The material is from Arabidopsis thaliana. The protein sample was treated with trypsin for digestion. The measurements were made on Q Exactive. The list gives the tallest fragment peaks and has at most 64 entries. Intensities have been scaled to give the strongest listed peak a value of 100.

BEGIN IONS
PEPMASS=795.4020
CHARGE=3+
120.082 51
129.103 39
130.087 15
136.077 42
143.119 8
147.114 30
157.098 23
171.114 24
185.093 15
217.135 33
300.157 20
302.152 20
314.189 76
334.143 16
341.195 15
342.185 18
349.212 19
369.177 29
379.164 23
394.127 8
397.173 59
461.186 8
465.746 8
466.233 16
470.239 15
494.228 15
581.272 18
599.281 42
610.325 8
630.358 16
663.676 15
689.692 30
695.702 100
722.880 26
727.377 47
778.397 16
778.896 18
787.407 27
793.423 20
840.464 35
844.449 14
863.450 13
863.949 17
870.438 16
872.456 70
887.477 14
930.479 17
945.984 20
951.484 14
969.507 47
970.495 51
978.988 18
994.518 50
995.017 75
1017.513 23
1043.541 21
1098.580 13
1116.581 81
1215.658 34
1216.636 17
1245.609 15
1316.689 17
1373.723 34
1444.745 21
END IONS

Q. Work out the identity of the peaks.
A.
m/z 147.114: y1 +K
m/z 341.195: y3 +GH
m/z 470.239: y4 +E
m/z 599.281: y5 +E
m/z 727.377: y6 +K
m/z 840.464: y7 +L
m/z 969.507: y8 +E
m/z 1116.581: y9 +F
m/z 1215.658: y10 +V
m/z 1316.689: y11 +T
m/z 1373.723: y12 +G
m/z 1444.745: y13 +A
m/z 722.880: y13 2+
m/z 787.407: y14 2+ +E
m/z 872.456: y16 2+ +GL
m/z 945.984: y17 2+ +F
m/z 994.518: y18 2+ +P
m/z 695.702: y19 3+ +P
m/z 397.173: b4
m/z 494.228: b5 +P
m/z 129.103: y1-H2O
m/z 130.087: y1-NH3
m/z 581.272: y5-H2O
m/z 951.484: y8-H2O
m/z 778.397: y14-H2O 2+
m/z 778.896: y14-NH3 2+
m/z 863.450: y16-H2O 2+
m/z 863.949: y16-NH3 2+
m/z 379.164: b4-H2O
m/z 185.093: a2
m/z 369.177: a4
m/z 466.233: a5
m/z 143.119: internal GL-CO
m/z 171.114: internal GL
m/z 300.157: internal GLE
m/z 302.152: internal PFG
m/z 342.185: internal PPF
m/z 120.082: imm(F)
m/z 995.017: y18 2+ isotope

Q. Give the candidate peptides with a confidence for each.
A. [-17.0265]-QTSPPFGLEAGTVFELKEEGHK
Match confidence: 0.99